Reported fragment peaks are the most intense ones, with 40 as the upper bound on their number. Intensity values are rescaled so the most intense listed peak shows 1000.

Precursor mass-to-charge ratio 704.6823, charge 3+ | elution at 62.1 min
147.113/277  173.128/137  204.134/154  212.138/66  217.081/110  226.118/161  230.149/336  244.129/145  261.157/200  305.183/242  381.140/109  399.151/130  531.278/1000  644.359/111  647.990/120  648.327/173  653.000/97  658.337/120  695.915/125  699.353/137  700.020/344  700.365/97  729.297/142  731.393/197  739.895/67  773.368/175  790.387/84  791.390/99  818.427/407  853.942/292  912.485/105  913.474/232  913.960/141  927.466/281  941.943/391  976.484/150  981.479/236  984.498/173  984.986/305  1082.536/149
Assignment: TKGEEIDKETYSSIPETGK (very high)
Chemical formula: C90H146N22O36; Monoisotopic mass: 2111.0270 Da; Precursor mass error: -0.9 ppm; Share of listed intensity explained: 51%; Backbone bonds with an ion: 12 of 18; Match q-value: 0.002; Precursor neutral mass: 2111.025 Da; Order not shown by the fragments: T1-K2, G3-I6, K8-E9, P15-E16
Fragment ions: [(531.278, "y5+"), (818.427, "y8+"), (941.943, "y17++"), (230.149, "b2+"), (147.113, "y1+"), (305.183, "y3+"), (981.479, "y9+"), (731.393, "y7+"), (773.368, "b7+"), (204.134, "y2+"), (1082.536, "y10+"), (244.129, "int. DK"), (658.337, "b6+"), (644.359, "y6+"), (791.390, "b14++"), (212.138, "b2-H2O+")]

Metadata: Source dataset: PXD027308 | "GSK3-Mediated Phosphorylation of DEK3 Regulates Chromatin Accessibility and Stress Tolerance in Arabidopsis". This sample is of Arabidopsis thaliana origin. Sample conditions: material: seedling nuclei; time: 10 days old; genotype: DEK3 T313A-GFP (phospho-null); treatment: GFP immunoprecipitation; extract: anti-GFP pull-down of cross-linked nuclear extract. Protein digestion was performed with trypsin. Fragmentation by HCD; spectra measured on Q Exactive.